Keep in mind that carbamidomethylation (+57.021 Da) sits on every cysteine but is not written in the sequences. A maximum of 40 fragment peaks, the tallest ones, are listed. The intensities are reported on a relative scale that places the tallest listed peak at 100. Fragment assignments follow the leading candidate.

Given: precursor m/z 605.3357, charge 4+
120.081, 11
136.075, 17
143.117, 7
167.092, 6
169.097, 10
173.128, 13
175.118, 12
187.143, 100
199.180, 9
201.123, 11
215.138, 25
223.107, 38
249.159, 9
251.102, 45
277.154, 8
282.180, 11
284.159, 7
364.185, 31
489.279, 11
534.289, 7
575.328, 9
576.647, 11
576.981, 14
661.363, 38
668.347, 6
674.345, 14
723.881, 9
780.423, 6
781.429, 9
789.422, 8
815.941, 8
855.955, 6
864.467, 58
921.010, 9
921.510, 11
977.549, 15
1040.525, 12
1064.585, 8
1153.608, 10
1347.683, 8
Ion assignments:
1347.683: y11
674.345: y11²⁺
723.881: y12²⁺ +V
780.423: y13²⁺ +I
815.941: y14²⁺ +A
864.467: y15²⁺ +P
576.647: y15³⁺
921.010: y16²⁺ +L
977.549: y17²⁺ +L
215.138: b2 +TL
855.955: y15-NH3²⁺
284.159: b3-H2O
187.143: a2
169.097: internal PA
173.128: internal LS-CO
201.123: internal LS
223.107: internal SY-CO
249.159: internal YL-CO
251.102: internal SY
277.154: internal YL
282.180: internal LPA
364.185: internal LSY
120.081: imm(F)
136.075: imm(Y)
576.981: y15³⁺ iso1
921.510: y16²⁺ iso1
Sequences that fit: {"TLSYLLPAIVHINHQPFLERG": "strong, 90%"}
Species: Homo sapiens

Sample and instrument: This one is from Homo sapiens. Precursor fragmentation: HCD.